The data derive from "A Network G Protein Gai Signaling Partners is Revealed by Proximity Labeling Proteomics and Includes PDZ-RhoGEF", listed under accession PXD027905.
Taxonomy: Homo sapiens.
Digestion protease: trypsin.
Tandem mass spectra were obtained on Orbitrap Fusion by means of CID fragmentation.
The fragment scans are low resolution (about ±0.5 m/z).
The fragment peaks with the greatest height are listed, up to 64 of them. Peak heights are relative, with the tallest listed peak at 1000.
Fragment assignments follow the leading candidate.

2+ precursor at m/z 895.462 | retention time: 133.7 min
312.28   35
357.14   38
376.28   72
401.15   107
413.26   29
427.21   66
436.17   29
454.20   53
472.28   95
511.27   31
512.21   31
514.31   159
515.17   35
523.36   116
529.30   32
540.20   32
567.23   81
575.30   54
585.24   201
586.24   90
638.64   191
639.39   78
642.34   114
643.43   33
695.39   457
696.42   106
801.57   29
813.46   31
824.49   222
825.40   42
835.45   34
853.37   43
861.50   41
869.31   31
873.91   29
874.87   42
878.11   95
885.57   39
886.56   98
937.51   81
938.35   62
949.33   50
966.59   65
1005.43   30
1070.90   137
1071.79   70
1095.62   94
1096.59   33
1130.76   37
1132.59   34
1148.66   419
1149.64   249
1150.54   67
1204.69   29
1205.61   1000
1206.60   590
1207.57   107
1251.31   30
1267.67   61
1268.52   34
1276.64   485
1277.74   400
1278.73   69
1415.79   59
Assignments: y1 376.28; b4 401.15; b5 514.31; b5 M+1 515.17; y2 523.36; b6-H2O 567.23; b6 585.24; b6 M+1 586.24; b7 642.34; b7 M+1 643.43; y4 695.39; y4 M+1 696.42; y5 824.49; b9-H2O 835.45; b9 853.37; parent-H2O++ 886.56; y6 937.51; y6 M+1 938.35; b10 966.59; b11 1095.62; b11 M+1 1096.59; y8-H2O 1130.76; y8 1148.66; y8 M+1 1149.64; y9 1205.61; y9 M+1 1206.60; b13 1267.67; b13 M+1 1268.52; y10 1276.64; y10 M+1 1277.74
Rank 1: GDLDIAGPNLEGDFK(tmt)
Est. probability: 0.99
PTMs: a TMT 6/10/11-plex tag on K15 | Theoretical neutral mass: 1788.9097 Da | Intensity explained: 75% | Bonds covered: 9 of 14 | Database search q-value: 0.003 | Species: Homo sapiens | Measured neutral mass: 1788.909 Da | Order taken from the database: G1-D4, P8-N9, G12-D13